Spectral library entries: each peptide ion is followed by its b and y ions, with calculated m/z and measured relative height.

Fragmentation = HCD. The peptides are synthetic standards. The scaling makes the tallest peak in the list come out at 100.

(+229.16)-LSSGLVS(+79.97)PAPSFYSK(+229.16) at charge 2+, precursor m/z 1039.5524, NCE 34
343.254	50.0 "b1"
376.276	83.0 "y1"
430.286	35.0 "b2"
463.308	52.0 "y2"
517.318	26.0 "b3"
574.340	53.0 "b4"
626.371	28.0 "y3"
687.424	79.0 "b5"
773.440	15.0 "y4"
786.492	38.0 "b6"
860.472	9.0 "y5"
957.524	100.0 "y6"
1028.561	16.0 "y7"
1121.581	6.0 "b9"
1125.614	72.0 "y8"

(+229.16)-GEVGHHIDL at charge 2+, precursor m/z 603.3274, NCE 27
355.195	2.0 "b5^2"
360.213	1.0 "y3"
416.234	2.0 "b2"
423.725	100.0 "b6^2"
480.267	72.0 "b7^2"
497.272	14.0 "y4"
515.303	2.0 "b3"
537.780	53.0 "b8^2"
572.324	4.0 "b4"
634.331	1.0 "y5"
709.383	32.0 "b5"
790.421	1.0 "y7"
846.442	4.0 "b6"

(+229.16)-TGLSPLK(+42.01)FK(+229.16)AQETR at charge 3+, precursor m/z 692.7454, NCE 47
175.119	71.0 "y1"
276.167	100.0 "y2"
331.218	36.0 "b1"
388.239	74.0 "b2"
405.209	8.0 "y3"
481.285	2.0 "y6^2"
501.323	63.0 "b3"
554.819	1.0 "y7^2"
588.355	71.0 "b4"
604.305	16.0 "y5"
639.872	1.0 "y8^2"
685.408	4.0 "b5"
736.966	3.0 "b9^2"
744.940	5.0 "y10^2"
772.484	1.0 "b10^2"
788.456	2.0 "y11^2"
798.492	12.0 "b6"
873.509	1.0 "y13^2"
961.563	5.0 "y6"
968.598	7.0 "b7"
1108.631	6.0 "y7"
1115.666	2.0 "b8"
1278.737	4.0 "y8"
1391.821	2.0 "y9"
1488.874	4.0 "y10"

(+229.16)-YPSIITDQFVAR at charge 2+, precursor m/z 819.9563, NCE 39
175.119	34.0 "y1"
246.156	7.0 "y2"
345.224	5.0 "y3"
393.234	100.0 "b1"
475.259	2.0 "y8^2"
490.286	3.0 "b2"
492.293	7.0 "y4"
577.318	13.0 "b3"
620.352	90.0 "y5"
623.843	1.0 "y11^2"
690.402	27.0 "b4"
735.378	6.0 "y6"
803.486	19.0 "b5"
836.426	12.0 "y7"
904.534	5.0 "b6"
949.510	14.0 "y8"
1019.561	20.0 "b7"
1062.594	5.0 "y9"
1147.620	9.0 "b8"
1149.626	10.0 "y10"
1246.679	94.0 "y11"
1294.688	4.0 "b9"
1393.756	2.0 "b10"